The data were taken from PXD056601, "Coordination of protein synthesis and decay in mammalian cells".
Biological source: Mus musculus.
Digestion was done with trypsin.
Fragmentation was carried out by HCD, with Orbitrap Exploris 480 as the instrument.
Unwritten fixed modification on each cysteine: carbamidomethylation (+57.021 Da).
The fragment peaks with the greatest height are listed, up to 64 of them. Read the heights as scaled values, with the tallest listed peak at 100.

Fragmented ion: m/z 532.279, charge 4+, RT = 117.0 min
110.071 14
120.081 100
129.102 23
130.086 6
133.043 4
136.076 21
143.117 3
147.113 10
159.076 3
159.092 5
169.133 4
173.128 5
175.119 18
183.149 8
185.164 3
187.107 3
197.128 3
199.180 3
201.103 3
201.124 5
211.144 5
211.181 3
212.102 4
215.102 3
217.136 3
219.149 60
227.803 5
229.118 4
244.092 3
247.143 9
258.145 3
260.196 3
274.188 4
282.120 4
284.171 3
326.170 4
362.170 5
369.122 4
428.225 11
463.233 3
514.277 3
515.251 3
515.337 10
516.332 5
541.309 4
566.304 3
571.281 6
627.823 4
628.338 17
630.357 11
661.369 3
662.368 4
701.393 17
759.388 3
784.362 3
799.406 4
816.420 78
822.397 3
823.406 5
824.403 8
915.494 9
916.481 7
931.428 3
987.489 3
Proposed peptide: IPLDVNDMKIDLMSISGHK 90%
Formula: C92H156N24O29S2; Matched intensity: 18%; Bonds covered: 9 of 18; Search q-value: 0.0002; Observed mass: 2125.087 Da; Order not fixed by the main ion series: I1-P2, L3-I10, S16-G17
Ion assignments: 147.113 -> y1+, 284.171 -> y2+, 428.225 -> y4+, 541.309 -> y5+, 628.338 -> y6+, 759.388 -> y7+, 987.489 -> y9+, 211.144 -> b2+, 627.823 -> b11++, 129.102 -> y1-H2O+, 130.086 -> y1-NH3+, 183.149 -> a2+, 110.071 -> H immonium